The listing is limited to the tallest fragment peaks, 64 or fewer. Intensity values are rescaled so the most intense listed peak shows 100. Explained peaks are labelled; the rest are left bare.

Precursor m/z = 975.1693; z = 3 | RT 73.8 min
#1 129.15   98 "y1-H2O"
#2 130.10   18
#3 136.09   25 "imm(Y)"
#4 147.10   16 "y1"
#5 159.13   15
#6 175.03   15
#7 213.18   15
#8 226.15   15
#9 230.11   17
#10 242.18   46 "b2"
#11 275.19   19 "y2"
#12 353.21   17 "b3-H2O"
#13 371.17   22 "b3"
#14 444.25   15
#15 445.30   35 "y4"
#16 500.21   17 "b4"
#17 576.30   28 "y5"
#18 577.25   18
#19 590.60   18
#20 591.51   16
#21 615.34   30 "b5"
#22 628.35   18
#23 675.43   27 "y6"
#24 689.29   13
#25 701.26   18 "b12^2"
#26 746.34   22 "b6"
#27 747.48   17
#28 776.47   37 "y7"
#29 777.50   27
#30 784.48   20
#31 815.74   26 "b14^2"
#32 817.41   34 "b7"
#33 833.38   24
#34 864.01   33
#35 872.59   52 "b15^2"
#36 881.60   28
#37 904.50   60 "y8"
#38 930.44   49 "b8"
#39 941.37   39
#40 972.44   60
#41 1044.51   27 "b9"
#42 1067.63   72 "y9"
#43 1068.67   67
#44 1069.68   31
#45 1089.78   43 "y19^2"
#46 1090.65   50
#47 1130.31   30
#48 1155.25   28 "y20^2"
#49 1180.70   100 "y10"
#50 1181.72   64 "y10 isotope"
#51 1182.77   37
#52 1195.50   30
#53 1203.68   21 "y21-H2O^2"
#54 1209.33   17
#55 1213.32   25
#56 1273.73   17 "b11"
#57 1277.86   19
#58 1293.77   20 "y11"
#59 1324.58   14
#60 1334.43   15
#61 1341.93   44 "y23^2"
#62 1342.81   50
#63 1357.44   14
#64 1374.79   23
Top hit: LKEEDMALNTQQDNILYQTVMGLKK (very high, 99%)
Monoisotopic mass: 2922.4831 Da | Precursor mass error: +1.0 ppm | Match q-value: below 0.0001 | Protein: Serine/threonine-protein kinase RIO1 (Riok1, Q922Q2) | Position in protein: 449-473 | Taxon: Mus musculus | Precursor neutral mass: 2922.486 Da | Stretches of unproven order: L1-K2, T10-Q11, D13-N14, G22-L23

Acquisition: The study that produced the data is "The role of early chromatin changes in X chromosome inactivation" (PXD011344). Species of origin: Mus musculus. Recorded for this sample: strain: TX1072 female embryonic stem cell line or derived clone; material: embryonic stem cell nuclear extract; extract: anti-FLAG immunoprecipitation, on-bead digest. Digest: trypsin. The instrument was Orbitrap Fusion, and the fragmentation method was HCD. Expect fragment mass errors of up to 0.5 m/z.